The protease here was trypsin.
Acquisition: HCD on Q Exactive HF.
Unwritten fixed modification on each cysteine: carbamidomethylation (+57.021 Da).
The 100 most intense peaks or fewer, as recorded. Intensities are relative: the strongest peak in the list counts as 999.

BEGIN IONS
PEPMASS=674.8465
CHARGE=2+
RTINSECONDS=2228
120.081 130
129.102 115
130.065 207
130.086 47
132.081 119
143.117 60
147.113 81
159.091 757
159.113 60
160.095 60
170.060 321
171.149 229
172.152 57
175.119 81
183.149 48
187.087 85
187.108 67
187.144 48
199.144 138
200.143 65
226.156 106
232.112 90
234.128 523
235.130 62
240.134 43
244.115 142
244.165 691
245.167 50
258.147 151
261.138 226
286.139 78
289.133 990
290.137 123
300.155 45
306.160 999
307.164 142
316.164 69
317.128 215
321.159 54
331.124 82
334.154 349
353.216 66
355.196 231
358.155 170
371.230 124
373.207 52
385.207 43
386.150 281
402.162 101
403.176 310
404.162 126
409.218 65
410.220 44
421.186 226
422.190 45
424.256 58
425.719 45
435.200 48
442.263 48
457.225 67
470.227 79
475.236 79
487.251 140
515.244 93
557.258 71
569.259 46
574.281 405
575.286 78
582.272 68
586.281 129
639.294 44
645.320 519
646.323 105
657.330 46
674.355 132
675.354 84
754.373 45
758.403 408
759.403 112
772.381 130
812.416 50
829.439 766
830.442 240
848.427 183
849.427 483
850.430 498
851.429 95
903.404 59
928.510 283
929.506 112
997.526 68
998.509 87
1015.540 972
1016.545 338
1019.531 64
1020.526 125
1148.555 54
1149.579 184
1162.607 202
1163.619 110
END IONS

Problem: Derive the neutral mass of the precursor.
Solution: With 1.00728 as the proton mass, (m/z − 1.00728) × 2 = 1347.678 Da.

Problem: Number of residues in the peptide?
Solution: It has 12 residues.

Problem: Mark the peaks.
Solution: 120.081 [immonium F], 129.102 [y1-H2O], 130.086 [y1-NH3], 147.113 [y1], 159.091 [immonium W], 159.113 [SV-CO internal], 160.095 [immonium W iso1], 187.108 [SV internal], 226.156 [y2-H2O], 240.134 [SVA-H2O internal], 244.165 [y2], 245.167 [y2 iso1], 258.147 [SVA internal], 306.160 [a2], 307.164 [a2 iso1], 331.124 [SNE internal], 334.154 [b2], 355.196 [y3-H2O], 371.230 [SVAL internal], 373.207 [y3], 402.162 [ASNE internal], 403.176 [b3-H2O], 421.186 [b3], 422.190 [b3 iso1], 470.227 [y4-NH3], 487.251 [y4], 557.258 [y5-NH3], 574.281 [y5], 575.286 [y5 iso1], 645.320 [y6], 646.323 [y6 iso1], 758.403 [y7], 759.403 [y7 iso1], 812.416 [y8-NH3], 829.439 [y8], 830.442 [y8 iso1], 928.510 [y9], 929.506 [y9 iso1], 997.526 [y10-H2O], 998.509 [y10-NH3], 1015.540 [y10], 1016.545 [y10 iso1], 1162.607 [y11], 1163.619 [y11 iso1]

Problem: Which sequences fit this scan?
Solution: WFSVALASNEPK
P(correct): 0.99
Competing matches: nothing close

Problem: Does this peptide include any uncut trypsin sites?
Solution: None present.

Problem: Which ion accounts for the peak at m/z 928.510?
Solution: You are looking at y9 at m/z 928.510, which corresponds to the last 9 residues (VALASNEPK), charge 1+.

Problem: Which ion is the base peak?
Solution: m/z 306.160 = a2; the first 2 residues (WF), charge 1+, minus CO.

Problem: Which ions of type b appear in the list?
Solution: b2 and b3.